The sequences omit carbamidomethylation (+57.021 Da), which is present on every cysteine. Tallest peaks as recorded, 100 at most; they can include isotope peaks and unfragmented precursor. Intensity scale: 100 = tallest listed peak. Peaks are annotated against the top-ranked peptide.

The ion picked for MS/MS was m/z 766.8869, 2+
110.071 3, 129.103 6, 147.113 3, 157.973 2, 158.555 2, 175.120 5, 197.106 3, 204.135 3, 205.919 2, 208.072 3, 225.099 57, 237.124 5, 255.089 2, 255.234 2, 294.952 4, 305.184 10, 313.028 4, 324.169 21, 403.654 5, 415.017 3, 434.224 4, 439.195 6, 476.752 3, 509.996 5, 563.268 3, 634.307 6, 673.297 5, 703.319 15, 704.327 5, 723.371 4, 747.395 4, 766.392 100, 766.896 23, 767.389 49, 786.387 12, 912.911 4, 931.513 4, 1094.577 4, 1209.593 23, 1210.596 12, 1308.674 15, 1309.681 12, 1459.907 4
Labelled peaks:
| m/z | ion |
|---|---|
| 147.113 | y1 +K |
| 204.135 | y2 +G |
| 305.184 | y3 +T |
| 434.224 | y4 +E |
| 563.268 | y5 +E |
| 634.307 | y6 +A |
| 747.395 | y7 +I |
| 931.513 | y9 +AL |
| 1094.577 | y10 +Y |
| 1209.593 | y11 +D |
| 1308.674 | y12 +V |
| 723.371 | y13 2+ +H |
| 225.099 | b2 +SH |
| 324.169 | b3 +V |
| 439.195 | b4 +D |
| 673.297 | b6 +YA |
| 786.387 | b7 +L |
| 129.103 | y1-H2O |
| 476.752 | b9-H2O 2+ |
| 197.106 | a2 |
| 110.071 | H immonium |
| 1210.596 | y11 iso1 |
| 1309.681 | y12 iso1 |
First choice: SHVDYALIAEETGK
Conf.: secure
Other candidates: none found
PTMs: none
Formula: C67H105N17O24
Calculated monoisotopic mass: 1531.7518 Da
Intensity explained: 48%
Bonds covered: 13 of 13
Protein's organism: Homo sapiens
Order not fixed by the main ion series: none

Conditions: The sample was taken from Homo sapiens. Ions fragmented via HCD.